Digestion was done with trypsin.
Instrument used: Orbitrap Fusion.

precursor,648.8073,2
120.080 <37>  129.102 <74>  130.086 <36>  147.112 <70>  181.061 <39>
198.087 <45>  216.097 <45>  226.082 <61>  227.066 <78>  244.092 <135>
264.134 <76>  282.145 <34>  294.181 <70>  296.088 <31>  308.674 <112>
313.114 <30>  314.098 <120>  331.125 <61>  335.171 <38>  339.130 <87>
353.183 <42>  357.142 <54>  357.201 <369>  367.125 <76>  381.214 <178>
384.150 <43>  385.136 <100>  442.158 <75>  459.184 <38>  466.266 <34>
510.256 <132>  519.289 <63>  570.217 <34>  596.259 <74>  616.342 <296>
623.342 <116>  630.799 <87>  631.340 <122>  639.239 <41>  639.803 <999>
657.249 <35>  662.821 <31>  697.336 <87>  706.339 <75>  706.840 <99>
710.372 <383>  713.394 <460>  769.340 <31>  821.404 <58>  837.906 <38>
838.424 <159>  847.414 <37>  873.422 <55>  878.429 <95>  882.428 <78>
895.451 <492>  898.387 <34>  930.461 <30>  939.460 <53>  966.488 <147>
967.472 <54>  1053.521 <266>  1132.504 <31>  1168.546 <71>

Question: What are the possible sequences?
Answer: QDSAGQSLESFK
Probability correct: 0.99

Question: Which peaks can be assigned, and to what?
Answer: F immonium = 120.080 | y1-H2O = 129.102 | y1-NH3 = 130.086 | y1 = 147.112 | a2 = 216.097 | b2-H2O = 226.082 | b2-NH3 = 227.066 | b2 = 244.092 | y2 = 294.181 | b3-H2O = 313.114 | b3-NH3 = 314.098 | b3 = 331.125 | y3 = 381.214 | b4-H2O = 384.150 | b4-NH3 = 385.136 | b5-NH3 = 442.158 | b5 = 459.184 | y4 = 510.256 | b6-NH3 = 570.217 | y5 = 623.342 | precursor-H2O++ = 639.803 | b7-NH3 = 657.249 | y6 = 710.372 | b8-H2O = 769.340 | y7-NH3 = 821.404 | y7 = 838.424 | y8-NH3 = 878.429 | y8 = 895.451 | b9-H2O = 898.387 | y9 = 966.488 | y10 = 1053.521 | y11 = 1168.546

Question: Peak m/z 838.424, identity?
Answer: m/z 838.424 is assigned as y7, that is, the last 7 residues (QSLESFK), charge 1+.

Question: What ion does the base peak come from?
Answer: Peak m/z 639.803 -> precursor-H2O++: the whole peptide after loss of water.

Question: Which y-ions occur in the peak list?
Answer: y1, y2, y3, y4, y5, y6, y7, y8, y9, y10 and y11.

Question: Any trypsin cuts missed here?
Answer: There are none.